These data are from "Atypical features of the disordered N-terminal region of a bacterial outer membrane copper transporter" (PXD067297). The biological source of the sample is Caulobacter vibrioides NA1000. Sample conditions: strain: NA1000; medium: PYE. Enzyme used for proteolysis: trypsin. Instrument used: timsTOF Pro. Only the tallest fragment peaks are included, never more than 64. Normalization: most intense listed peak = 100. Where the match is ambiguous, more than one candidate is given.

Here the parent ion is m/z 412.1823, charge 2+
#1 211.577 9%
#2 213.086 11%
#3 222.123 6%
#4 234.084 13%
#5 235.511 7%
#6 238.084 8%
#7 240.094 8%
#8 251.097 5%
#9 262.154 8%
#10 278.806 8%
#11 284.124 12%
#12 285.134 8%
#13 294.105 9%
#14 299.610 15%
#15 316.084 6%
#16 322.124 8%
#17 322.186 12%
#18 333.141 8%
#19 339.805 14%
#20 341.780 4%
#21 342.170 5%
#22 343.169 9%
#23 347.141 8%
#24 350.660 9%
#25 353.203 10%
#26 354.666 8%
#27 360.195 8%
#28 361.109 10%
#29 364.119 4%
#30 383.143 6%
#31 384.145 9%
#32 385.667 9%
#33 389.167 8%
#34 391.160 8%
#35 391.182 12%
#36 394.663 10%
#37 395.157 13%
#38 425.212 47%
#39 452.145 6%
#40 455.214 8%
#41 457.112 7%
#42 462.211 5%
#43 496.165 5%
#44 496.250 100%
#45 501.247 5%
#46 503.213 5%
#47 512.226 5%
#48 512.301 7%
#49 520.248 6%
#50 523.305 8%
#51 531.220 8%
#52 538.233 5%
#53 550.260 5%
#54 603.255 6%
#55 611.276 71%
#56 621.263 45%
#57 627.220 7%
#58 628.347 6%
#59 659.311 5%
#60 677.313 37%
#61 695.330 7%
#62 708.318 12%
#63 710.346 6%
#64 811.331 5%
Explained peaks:
213.086: b2
262.154: y2
284.124: int PDA
354.666: y6++
425.212: y3
496.250: y4
611.276: y5
708.318: y6
Peptide call: DPDAYSR
Confidence: secure, 99%
Close rivals: none close
Modifications: none; Elemental formula: C34H50N10O14; Monoisotopic mass: 822.3508 Da; Bond coverage: 5 of 6; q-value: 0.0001; Protein: ferredoxin--NADP(+) reductase (CCNA_03314, A0A0H3CCT2); Protein positions: 180-186; Organism: Caulobacter vibrioides